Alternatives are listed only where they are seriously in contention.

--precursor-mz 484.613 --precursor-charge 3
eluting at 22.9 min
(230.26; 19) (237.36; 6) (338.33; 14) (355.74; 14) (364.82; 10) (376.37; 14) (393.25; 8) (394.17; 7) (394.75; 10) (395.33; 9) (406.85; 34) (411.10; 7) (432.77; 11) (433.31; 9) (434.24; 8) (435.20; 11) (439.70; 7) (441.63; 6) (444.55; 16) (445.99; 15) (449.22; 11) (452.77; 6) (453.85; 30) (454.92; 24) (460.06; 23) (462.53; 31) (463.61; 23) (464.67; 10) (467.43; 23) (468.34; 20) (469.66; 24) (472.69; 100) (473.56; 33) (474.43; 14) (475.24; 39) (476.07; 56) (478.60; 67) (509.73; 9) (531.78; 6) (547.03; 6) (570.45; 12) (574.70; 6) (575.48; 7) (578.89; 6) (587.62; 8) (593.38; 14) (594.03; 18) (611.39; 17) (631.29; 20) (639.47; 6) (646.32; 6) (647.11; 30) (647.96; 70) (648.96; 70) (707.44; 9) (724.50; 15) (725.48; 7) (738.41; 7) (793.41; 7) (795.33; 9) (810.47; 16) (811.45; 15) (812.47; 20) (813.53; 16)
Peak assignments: 376.37 = y1; 237.36 = y2(2+); 631.29 = y4; 364.82 = y5(2+); 393.25 = y6(2+); 441.63 = y7(2+); 570.45 = b4; 724.50 = b6; 439.70 = b8(2+); 478.60 = p-18(3+); 725.48 = b6 M+1
Candidate peptides: {"[TMT6plex]-EGPGPGPGTPK[TMT6plex]": 0.99}
Modifications: a TMT 6/10/11-plex tag on the N-terminus and a TMT 6/10/11-plex tag on K11 | Chemical formula: C59[13C]8H108N14[15N]2O19 | Share of listed intensity explained: 14% | Bonds covered: 7 of 10 | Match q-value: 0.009 | Source protein: Histone-lysine N-methyltransferase 2B (Kmt2b, O08550) | Protein positions: 271-281 | Precursor neutral mass: 1450.817 Da | Residues the ladder does not order: E1-G4

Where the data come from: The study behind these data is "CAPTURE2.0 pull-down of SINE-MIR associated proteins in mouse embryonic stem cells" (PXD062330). Sample source (organism): Mus musculus. The sample: strain: embryonic stem cells; material: cells; extract: CAPTURE2.0 biotin pull-down (biotinylated dCas9 with MIR-targeting sgRNAs). Protease used: trypsin. Fragmentation was carried out by CID, with Orbitrap Eclipse as the instrument. Fragment tolerance: 0.5 m/z.